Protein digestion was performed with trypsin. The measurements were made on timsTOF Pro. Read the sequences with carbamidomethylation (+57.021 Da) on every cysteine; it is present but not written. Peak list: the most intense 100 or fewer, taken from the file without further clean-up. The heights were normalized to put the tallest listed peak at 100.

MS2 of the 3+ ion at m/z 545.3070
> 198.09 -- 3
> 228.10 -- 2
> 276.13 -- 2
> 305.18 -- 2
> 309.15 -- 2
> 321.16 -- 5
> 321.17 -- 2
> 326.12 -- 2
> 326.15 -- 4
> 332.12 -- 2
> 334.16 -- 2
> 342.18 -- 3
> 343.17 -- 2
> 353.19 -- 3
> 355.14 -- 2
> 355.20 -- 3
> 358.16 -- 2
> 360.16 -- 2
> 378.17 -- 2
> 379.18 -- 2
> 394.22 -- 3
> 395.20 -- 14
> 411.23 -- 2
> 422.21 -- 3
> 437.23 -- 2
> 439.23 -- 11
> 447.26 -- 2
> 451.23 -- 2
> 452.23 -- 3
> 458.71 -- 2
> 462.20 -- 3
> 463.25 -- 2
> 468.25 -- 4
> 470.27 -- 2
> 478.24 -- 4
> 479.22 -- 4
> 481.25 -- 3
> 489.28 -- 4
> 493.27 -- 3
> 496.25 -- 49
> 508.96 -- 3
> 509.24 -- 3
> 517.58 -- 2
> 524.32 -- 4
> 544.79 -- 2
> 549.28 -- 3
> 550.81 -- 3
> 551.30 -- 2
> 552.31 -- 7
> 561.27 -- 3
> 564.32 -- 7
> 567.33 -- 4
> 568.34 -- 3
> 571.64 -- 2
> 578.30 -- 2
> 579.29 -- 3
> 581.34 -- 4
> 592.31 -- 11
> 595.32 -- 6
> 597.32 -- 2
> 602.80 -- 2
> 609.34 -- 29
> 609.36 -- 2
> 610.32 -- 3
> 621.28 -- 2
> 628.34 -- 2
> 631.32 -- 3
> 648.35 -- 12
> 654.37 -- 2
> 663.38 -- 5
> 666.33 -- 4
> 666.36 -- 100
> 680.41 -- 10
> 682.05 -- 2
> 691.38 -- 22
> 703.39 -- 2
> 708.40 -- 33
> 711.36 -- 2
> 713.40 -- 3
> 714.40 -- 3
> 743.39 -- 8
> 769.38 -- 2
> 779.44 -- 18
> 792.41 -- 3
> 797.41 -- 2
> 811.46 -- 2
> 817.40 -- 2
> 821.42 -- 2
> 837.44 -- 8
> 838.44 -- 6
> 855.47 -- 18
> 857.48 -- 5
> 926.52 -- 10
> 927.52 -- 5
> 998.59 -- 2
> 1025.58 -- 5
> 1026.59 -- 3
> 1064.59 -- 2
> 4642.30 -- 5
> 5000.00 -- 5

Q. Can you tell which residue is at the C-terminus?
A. Arginine, R.

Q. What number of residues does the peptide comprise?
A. 15 residues.

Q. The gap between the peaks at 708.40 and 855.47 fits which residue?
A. Peak-to-peak difference 147.07; matches phenylalanine (F), residue mass 147.07.

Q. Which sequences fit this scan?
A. LPNNLGVFLGLTGYR
Conf.: 99%
Competing matches: n/a

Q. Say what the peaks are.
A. 666.36 is y6; 496.25 is y4; 708.40 is b7; 609.34 is b6; 691.38 is b7-17; 855.47 is b8; 779.44 is y7; 395.20 is y3; 648.35 is y6-18; 439.23 is b4; 592.31 is b6-17; 926.52 is y8; 680.41 is a7; 552.31 is b5; 595.32 is PNNLGV internal; 927.52 is y8 M+1; 321.16 is y2-17; 1025.58 is b10; 479.22 is y4-17; 478.24 is y4-18; 422.21 is b4-17; 1026.59 is b10 M+1; 342.18 is NNL internal; 411.23 is a4; 1064.59 is y10-18; 378.17 is y3-17; 305.18 is y5^2+

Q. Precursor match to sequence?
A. Theory gives m/z 545.3069; the error is then +0.2 ppm.